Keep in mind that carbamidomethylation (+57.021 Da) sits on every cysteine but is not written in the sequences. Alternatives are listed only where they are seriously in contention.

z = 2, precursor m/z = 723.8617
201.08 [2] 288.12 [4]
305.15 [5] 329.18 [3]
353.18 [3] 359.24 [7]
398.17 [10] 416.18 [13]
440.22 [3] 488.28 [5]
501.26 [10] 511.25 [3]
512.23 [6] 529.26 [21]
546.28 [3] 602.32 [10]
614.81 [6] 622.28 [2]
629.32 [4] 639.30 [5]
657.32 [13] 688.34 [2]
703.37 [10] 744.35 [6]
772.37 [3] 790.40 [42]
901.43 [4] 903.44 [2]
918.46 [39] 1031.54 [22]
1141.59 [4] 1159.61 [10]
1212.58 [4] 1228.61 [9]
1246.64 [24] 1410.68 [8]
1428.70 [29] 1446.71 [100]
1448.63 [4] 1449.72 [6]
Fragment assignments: 1446.71 precursor, 790.40 y7, 918.46 y8, 1246.64 y11, 1031.54 y9, 529.26 b5, 416.18 b4, 657.32 b6, 703.37 y6, 398.17 b4-H2O, 602.32 y5, 1159.61 y10, 501.26 a5, 1228.61 y11-H2O, 359.24 y3, 512.23 b5-NH3, 744.35 b7, 614.81 y11-H2O 2+, 488.28 y4, 639.30 b6-H2O, 288.12 b3, 1141.59 y10-H2O, 629.32 a6, 901.43 y8-NH3, 511.25 b5-H2O, 329.18 int SQL, 688.34 y12 2+, 201.08 b2
Leading candidate: AESQLQSTNEAIR 0.99
PTMs: none; Chemical formula: C58H99N19O24; Monoisotopic mass: 1445.7110 Da; Error: -1.5 ppm; Share of listed intensity explained: 85%; Bond coverage: 10 of 12; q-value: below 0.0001; From protein: Polysaccharide deacetylase (Amuc_1500, B2UL49); Residues whose order the peaks leave open: A11-R13

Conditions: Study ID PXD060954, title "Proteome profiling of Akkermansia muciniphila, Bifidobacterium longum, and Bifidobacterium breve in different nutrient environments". Derived from Akkermansia muciniphila ATCC BAA-835. The study asks how glycans shape growth and protein expression of Akkermansia muciniphila, Bifidobacterium breve and Bifidobacterium longum in monoculture and pairwise co-culture. Cultures were grown anaerobically for 24 h in BHI base medium alone or with glucose + N-acetylglucosamine, mucin or arabinoxylan, with three biological replicates each, and analysed by label-free proteomics. Sample conditions: strain: ATCC BAA-835; treatment: monoculture; medium: BHI base medium; material: cell pellet; time: 24 h. Protein cleavage by trypsin. Measurements were performed with timsTOF Pro as the instrument.